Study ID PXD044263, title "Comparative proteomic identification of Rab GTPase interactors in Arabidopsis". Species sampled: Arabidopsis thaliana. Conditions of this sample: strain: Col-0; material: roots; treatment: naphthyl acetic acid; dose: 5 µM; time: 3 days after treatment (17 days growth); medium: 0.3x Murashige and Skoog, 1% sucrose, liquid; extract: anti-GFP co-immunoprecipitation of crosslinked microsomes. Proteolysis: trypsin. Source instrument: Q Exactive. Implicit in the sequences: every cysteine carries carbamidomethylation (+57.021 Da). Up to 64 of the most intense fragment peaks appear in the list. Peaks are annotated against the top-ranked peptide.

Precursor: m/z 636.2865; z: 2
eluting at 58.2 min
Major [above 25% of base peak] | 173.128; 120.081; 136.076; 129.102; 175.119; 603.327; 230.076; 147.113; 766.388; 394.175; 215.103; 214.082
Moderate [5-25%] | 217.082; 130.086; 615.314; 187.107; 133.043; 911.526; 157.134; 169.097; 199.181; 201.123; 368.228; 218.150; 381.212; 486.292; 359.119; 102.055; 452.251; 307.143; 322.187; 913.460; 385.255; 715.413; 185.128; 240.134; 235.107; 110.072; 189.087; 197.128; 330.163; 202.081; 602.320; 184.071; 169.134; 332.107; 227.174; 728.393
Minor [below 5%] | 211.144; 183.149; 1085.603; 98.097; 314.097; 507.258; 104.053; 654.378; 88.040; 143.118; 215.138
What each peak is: 88.040 immonium D | 102.055 immonium E | 104.053 immonium M | 120.081 immonium F | 136.076 immonium Y | 175.119 y1 | 202.081 a2 | 230.076 b2 | 359.119 b3 | 368.228 y3-NH3 | 385.255 y3 | 603.327 y5 | 766.388 y6 | 913.460 y7
Peptide call: NDEFYSMPLR
Estimated confidence: fairly high, 90%
Other candidates: nothing close
PTMs: none; Calculated monoisotopic mass: 1270.5652 Da; Observed mass: 1270.558 Da; Residues the ladder does not order: N1-D2, S6-M7, P8-L9